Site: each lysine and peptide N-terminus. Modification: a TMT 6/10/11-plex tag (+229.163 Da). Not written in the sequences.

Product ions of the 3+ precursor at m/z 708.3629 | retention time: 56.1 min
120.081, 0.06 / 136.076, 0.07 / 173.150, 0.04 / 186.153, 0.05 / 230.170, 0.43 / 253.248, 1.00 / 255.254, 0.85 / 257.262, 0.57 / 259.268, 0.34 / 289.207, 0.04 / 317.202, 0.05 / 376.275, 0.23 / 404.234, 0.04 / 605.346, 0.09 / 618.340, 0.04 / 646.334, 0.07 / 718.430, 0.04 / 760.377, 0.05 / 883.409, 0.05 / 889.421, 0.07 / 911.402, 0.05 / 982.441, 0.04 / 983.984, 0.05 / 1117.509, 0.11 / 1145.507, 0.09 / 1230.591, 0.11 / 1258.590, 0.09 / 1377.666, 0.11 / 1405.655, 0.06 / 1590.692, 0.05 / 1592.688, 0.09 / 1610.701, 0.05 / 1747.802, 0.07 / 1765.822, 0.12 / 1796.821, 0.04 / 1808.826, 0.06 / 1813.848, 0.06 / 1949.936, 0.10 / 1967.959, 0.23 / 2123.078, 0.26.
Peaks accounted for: 230.170 tag ion, 2123.078 parent, 376.275 y1, 1230.591 a9, 1377.666 a10, 1117.509 a8, 1145.507 b8, 1258.590 b9, 605.346 y3, 646.334 b4, 136.076 imm. Y, 1747.802 b13, 120.081 imm. F, 1405.655 b10, 760.377 b5, 911.402 b6, 317.202 b1, 883.409 a6, 404.234 b2, 982.441 b7, 618.340 a4, 718.430 y4, 289.207 a1
Putative peptide: SSQNNEAYLFINDK with a sodium ion in place of a proton (+21.982 Da); the site is not settled - 90%
Protein match: Albumin-2 (P08688); Taxon: Pisum sativum

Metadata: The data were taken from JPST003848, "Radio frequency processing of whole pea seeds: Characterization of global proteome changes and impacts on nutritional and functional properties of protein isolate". Sample organism: Lathyrus oleraceus subsp. oleraceus. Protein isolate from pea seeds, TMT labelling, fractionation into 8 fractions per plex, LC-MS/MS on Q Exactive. Cleaved with trypsin. MS used: Q Exactive.